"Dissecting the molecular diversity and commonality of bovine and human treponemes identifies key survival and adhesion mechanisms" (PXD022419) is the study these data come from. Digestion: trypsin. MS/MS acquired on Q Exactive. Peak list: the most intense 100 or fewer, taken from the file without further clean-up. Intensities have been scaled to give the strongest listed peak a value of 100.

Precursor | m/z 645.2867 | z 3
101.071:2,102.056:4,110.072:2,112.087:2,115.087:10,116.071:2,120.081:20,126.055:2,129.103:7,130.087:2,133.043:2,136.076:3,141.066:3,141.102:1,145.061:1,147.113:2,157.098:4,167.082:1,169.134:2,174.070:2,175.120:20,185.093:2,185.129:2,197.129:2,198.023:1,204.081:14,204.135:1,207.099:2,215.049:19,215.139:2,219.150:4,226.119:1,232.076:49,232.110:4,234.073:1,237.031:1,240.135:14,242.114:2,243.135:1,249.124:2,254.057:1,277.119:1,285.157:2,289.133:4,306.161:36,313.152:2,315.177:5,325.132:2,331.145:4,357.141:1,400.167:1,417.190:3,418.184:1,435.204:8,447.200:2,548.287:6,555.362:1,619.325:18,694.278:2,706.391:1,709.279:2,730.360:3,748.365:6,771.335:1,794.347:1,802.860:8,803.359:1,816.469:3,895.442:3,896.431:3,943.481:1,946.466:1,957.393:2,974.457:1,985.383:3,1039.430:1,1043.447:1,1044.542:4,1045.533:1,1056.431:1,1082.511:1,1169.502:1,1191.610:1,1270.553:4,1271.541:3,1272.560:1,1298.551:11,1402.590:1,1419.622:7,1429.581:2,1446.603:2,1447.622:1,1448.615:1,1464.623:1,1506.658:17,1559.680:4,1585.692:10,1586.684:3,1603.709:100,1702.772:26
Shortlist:
- AC(+57.02)VPSGASTGEFEALEMR, carrying a sodium ion in place of a proton (+21.982 Da) at an undetermined site - highly likely, 90%
Fragment assignments:
| m/z | ion |
|---|---|
| 102.056 | imm. E |
| 112.087 | imm. R-NH3 |
| 120.081 | imm. F |
| 133.043 | imm. C(cam) |
| 145.061 | internal SG |
| 157.098 | internal PS-CO |
| 167.082 | internal PS-H2O |
| 169.134 | internal VP-CO |
| 175.120 | y1 |
| 185.093 | internal PS |
| 185.129 | internal AL |
| 197.129 | internal VP |
| 204.081 | a2 |
| 215.139 | internal LE-CO |
| 232.076 | b2 |
| 242.114 | internal PSG |
| 243.135 | internal LE |
| 249.124 | internal FE-CO |
| 277.119 | internal FE |
| 289.133 | y2-NH3 |
| 306.161 | y2 |
| 313.152 | internal PSGA |
| 331.145 | b3 |
| 417.190 | y3-H2O |
| 435.204 | y3 |
| 548.287 | y4 |
| 619.325 | y5 |
| 730.360 | y6-H2O |
| 748.365 | y6 |
| 895.442 | y7 |
| 1402.590 | y13-NH3 |
| 1419.622 | y13 |
| 1506.658 | y14 |
| 1585.692 | y15-H2O |
| 1586.684 | y15-H2O M+1 |
| 1603.709 | y15 |
| 1702.772 | y16 |